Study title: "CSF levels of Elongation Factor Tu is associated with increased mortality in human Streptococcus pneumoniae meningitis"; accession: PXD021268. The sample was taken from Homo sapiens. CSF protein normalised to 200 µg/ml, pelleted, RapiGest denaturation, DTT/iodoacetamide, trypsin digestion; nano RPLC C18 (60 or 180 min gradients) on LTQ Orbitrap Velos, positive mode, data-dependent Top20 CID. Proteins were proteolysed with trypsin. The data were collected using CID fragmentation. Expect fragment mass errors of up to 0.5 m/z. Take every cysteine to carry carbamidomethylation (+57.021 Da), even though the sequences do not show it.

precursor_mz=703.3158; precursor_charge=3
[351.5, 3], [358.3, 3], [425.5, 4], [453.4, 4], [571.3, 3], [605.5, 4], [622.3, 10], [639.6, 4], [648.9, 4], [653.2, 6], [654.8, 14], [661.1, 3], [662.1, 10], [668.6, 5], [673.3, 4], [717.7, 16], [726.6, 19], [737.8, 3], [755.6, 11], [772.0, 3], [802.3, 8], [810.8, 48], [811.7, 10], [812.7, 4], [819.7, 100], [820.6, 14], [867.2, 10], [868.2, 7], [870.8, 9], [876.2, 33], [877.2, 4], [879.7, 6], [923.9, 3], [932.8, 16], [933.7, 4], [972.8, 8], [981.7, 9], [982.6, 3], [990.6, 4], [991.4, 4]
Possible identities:
1. EDLIWELLNQAQEHFGK with a potassium ion in place of a proton (+37.956 Da); the site is not settled	0.90
Species: Homo sapiens
Precursor neutral mass: 2106.926 Da
Fragment ions:
b3 358.3
y10++ 605.5
y15+++ 622.3
y11++ 662.1
y12++ 726.6
b13++ 810.8
y13++ 819.7
y14-H2O++ or y14-NH3++ 867.2
b14-H2O++ or b14-NH3++ 870.8
y14++ 876.2
b14++ 879.7
y15++ 932.8